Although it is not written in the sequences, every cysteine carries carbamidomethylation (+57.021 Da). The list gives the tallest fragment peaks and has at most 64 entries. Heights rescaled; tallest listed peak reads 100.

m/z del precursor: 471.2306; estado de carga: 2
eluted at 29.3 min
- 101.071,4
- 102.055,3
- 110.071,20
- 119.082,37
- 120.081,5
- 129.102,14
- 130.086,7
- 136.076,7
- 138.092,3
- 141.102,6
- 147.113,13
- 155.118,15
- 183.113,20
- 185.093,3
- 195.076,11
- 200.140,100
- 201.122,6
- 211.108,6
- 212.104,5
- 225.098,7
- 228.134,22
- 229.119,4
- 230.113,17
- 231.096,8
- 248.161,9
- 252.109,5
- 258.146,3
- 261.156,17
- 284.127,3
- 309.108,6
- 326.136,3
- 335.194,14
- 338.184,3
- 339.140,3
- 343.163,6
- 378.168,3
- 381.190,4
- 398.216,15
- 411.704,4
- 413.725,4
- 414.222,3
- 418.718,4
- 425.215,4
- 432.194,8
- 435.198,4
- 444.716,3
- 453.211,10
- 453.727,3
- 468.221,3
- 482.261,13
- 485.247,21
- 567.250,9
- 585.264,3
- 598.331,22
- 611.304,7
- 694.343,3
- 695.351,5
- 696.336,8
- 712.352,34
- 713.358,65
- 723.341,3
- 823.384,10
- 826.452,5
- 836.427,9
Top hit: TQTEFSTK
Reliability: 99%
Modifications: none
Elemental formula: C40H64N10O16
Matched intensity: 23%
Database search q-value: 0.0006
Observed mass: 940.447 Da
Order not fixed by the main ion series: T1-Q2
Fragment annotation:
- 101.071,4 Imm-Q
- 102.055,3 Imm-E
- 110.071,20 ?
- 119.082,37 ?
- 120.081,5 Imm-F
- 129.102,14 y1-H2O
- 130.086,7 y1-NH3
- 136.076,7 ?
- 138.092,3 ?
- 141.102,6 ?
- 147.113,13 y1
- 155.118,15 ?
- 183.113,20 ?
- 185.093,3 ?
- 195.076,11 ?
- 200.140,100 ?
- 201.122,6 ?
- 211.108,6 ?
- 212.104,5 b2-H2O
- 225.098,7 ?
- 228.134,22 ?
- 229.119,4 ?
- 230.113,17 b2
- 231.096,8 ?
- 248.161,9 y2
- 252.109,5 ?
- 258.146,3 ?
- 261.156,17 ?
- 284.127,3 ?
- 309.108,6 ?
- 326.136,3 ?
- 335.194,14 y3
- 338.184,3 ?
- 339.140,3 ?
- 343.163,6 ?
- 378.168,3 internal TEF
- 381.190,4 ?
- 398.216,15 ?
- 411.704,4 y7-H2O++
- 413.725,4 ?
- 414.222,3 ?
- 418.718,4 ?
- 425.215,4 ?
- 432.194,8 ?
- 435.198,4 ?
- 444.716,3 ?
- 453.211,10 ?
- 453.727,3 ?
- 468.221,3 ?
- 482.261,13 y4
- 485.247,21 ?
- 567.250,9 ?
- 585.264,3 ?
- 598.331,22 ?
- 611.304,7 y5
- 694.343,3 y6-H2O
- 695.351,5 ?
- 696.336,8 ?
- 712.352,34 y6
- 713.358,65 ?
- 723.341,3 ?
- 823.384,10 y7-NH3
- 826.452,5 ?
- 836.427,9 ?
Probable co-eluting peptide: NLDLSHNK [z=2] - b2 228.134, y2 261.156, b3 343.163, y3 398.216, y4 485.247, y5 598.331, y6 713.358

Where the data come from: The sample originates from Bombyx mori. Experimental condition: material: whole animal; time: egg, freshly laid (white); stage: egg. Digested with trypsin. Instrument = Orbitrap Exploris 480; fragmentation = HCD.